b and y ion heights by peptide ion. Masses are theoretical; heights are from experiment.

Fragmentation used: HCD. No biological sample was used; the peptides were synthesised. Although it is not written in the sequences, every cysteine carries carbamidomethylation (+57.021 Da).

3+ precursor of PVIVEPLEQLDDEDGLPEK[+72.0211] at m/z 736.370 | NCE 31
197.128	43	b2
310.213	46	b3
409.281	35	b4
538.324	100	b5
545.233	2	y9++
558.313	3	y4
635.376	10	b6
748.460	28	b7
835.394	17	y14++
859.404	4	y7
877.503	19	b8
974.431	40	y8
1005.562	10	b9
1089.458	52	y9
1118.646	2	b10
1202.542	21	y10
1572.728	5	y13

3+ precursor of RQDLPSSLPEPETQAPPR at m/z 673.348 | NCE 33
175.119	9	y1
257.143	1	b4++
272.172	2	y2
305.669	3	b5++
335.188	1	y6++
349.185	1	b6++
369.224	21	y3
392.701	1	b7++
400.194	13	b3
440.262	13	y4
448.235	36	y8++
449.243	3	b8++
513.278	25	b4
561.283	8	y10++
562.291	1	b10++
568.320	7	y5
610.331	1	b5
617.825	1	y11++
669.368	23	y6
697.363	4	b6
725.862	2	b13++
784.395	41	b7
798.410	8	y7
895.463	100	y8
897.479	56	b8
1024.506	9	y9
1121.559	66	y10
1123.574	26	b10
1349.670	1	b12
1450.717	3	b13

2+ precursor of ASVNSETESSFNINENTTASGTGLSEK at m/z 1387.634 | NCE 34
258.145	13	b3
363.187	42	y3
476.271	17	y4
533.293	44	y5
634.341	21	y6
691.362	77	y7
778.394	100	y8
849.431	43	y9
950.479	60	y10
1051.527	25	y11
1165.570	32	y12
1294.612	25	y13
1408.655	71	y14
1635.782	20	y16
1782.850	23	y17

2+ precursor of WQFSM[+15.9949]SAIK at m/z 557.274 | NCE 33
147.113	34	y1
260.197	16	y2
315.145	31	b2
331.234	11	y3
418.266	16	y4
462.214	3	b3
565.301	11	y5
652.333	36	y6
799.402	100	y7
927.460	27	y8

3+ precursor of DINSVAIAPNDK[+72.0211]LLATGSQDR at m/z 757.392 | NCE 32
175.119	56	y1
229.118	50	b2
290.146	4	y2
332.156	2	y6++
343.161	26	b3
418.204	9	y3
424.217	12	y8++
430.193	45	b4
505.237	18	y4
529.262	11	b5
562.258	55	y5
600.299	31	b6
663.306	63	y6
712.375	7	b13++
713.383	14	b7
734.343	100	y7
743.878	49	y13++
779.397	22	y14++
784.420	1	b8
804.436	1	b15++
835.939	3	y15++
847.427	91	y8
854.959	3	b16++
871.458	2	y16++
881.473	21	b9
883.470	1	b17++
920.992	1	y17++
960.511	30	y9
964.508	2	y18++
1160.627	14	y10
1275.654	5	y11
1310.659	1	b12
1389.697	2	y12
1423.743	3	b13
1486.750	14	y13
1536.827	2	b14
1557.787	1	y14

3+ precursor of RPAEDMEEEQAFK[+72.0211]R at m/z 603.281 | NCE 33
175.119	41	y1
254.161	6	b2
261.655	9	y3++
285.138	1	b5++
297.174	4	y4++
325.198	3	b3
350.658	3	b6++
375.235	35	y2
415.179	8	b7++
454.241	11	b4
479.700	8	b8++
522.303	79	y3
544.222	6	b9++
569.268	96	b5
593.341	100	y4
608.251	2	b10++
643.770	3	b11++
700.308	64	b6
721.399	65	y5
829.351	88	b7
850.442	33	y6
958.393	63	b8
979.484	20	y7
1087.436	30	b9
1108.527	5	y8
1215.495	5	b10
1286.532	2	b11

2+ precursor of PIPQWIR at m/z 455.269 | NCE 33
175.119	12	y1
211.144	9	b2
288.203	2	y2
350.200	15	y5++
474.282	14	y3
602.341	14	y4
699.394	100	y5
812.478	3	y6

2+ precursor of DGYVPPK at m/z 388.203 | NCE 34
147.113	9	y1
173.056	4	b2
244.166	49	y2
336.119	8	b3
341.218	100	y3
435.187	1	b4
440.287	11	y4
603.350	1	y5
660.372	1	y6